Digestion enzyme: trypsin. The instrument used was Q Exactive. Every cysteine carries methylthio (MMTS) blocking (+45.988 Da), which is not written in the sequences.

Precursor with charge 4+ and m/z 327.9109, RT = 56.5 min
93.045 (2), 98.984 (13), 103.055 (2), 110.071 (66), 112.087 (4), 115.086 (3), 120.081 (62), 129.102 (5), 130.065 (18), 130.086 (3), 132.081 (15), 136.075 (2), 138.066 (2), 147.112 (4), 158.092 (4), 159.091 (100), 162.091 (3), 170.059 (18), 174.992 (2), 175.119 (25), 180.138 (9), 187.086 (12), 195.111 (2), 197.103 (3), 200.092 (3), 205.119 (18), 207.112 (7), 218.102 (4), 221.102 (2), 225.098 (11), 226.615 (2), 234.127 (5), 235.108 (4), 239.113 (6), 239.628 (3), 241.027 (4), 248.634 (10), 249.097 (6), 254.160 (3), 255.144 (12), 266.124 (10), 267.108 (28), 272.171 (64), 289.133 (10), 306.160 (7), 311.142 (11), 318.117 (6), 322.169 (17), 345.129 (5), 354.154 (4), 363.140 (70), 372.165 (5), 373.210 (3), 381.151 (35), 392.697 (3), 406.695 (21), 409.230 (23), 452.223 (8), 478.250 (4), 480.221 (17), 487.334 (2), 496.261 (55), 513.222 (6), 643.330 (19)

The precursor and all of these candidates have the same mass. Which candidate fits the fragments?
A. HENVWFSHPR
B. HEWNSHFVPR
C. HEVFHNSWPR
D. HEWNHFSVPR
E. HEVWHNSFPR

A fits best.

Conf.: 99%
Fragment assignments:
mz,ion
175.119,y1
272.171,y2
409.230,y3
205.119,y3²⁺
496.261,y4
248.634,y4²⁺
643.330,y5
322.169,y5²⁺
267.108,b2
381.151,b3
480.221,b4
158.092,y1-NH3
254.160,y2-H2O
255.144,y2-NH3
478.250,y4-H2O
239.628,y4-H2O²⁺
406.695,y6-NH3²⁺
249.097,b2-H2O
363.140,b3-H2O
239.113,a2
452.223,a4
197.103,SH-CO internal
207.112,FS-CO internal
225.098,SH internal
235.108,FS internal
354.154,FSH-H2O internal
372.165,FSH internal
110.071,immonium H
112.087,immonium R-NH3
120.081,immonium F
159.091,immonium W